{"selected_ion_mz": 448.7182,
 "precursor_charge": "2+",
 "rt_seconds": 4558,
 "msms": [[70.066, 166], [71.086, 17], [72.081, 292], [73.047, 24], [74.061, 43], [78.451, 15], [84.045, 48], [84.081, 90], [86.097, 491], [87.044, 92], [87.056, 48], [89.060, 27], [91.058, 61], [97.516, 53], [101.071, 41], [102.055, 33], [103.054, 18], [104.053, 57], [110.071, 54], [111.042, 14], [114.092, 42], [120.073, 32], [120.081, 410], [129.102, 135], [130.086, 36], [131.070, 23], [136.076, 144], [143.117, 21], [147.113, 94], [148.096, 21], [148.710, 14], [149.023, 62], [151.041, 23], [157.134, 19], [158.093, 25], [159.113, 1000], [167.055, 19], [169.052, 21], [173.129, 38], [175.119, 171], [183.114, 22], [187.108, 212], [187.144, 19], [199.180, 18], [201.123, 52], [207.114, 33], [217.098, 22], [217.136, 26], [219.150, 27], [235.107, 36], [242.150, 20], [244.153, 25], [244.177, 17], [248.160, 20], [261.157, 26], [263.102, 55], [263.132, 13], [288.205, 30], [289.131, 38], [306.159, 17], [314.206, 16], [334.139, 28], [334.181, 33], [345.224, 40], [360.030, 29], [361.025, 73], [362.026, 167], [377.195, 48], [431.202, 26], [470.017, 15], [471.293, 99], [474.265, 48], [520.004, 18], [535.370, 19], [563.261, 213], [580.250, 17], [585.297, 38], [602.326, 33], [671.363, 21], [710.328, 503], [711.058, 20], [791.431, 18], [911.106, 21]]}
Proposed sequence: SVFDAAMR
Confidence: 95%
Modifications: none | Molecular formula: C38H61N11O12S | Intensity explained: 49% | Bonds covered: 5 of 7 | Neutral mass: 895.422 Da | Termini: one end was not made by the enzyme | Residues the ladder does not order: S1-V2, D4-A5
Peak annotations: {"159.11": "a2", "710.33": "y6", "120.08": "Imm-F", "72.08": "Imm-V", "563.26": "y5", "187.11": "b2", "175.12": "y1", "104.05": "Imm-M", "263.10": "int. FD", "377.20": "y3", "289.13": "y2-NH3", "235.11": "int. FD-CO", "334.14": "int. FDA", "158.09": "y1-NH3", "306.16": "y2"}

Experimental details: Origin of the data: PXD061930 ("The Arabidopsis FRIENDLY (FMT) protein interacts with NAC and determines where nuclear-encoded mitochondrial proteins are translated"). The sample was taken from Arabidopsis thaliana. Sample conditions: material: seedlings; time: 8 days growth, 6 h biotin labelling; medium: liquid medium; extract: streptavidin-purified biotinylated proteins, on-bead trypsin digest. Protease for the digest: trypsin. Instrument for these spectra: Q Exactive Plus.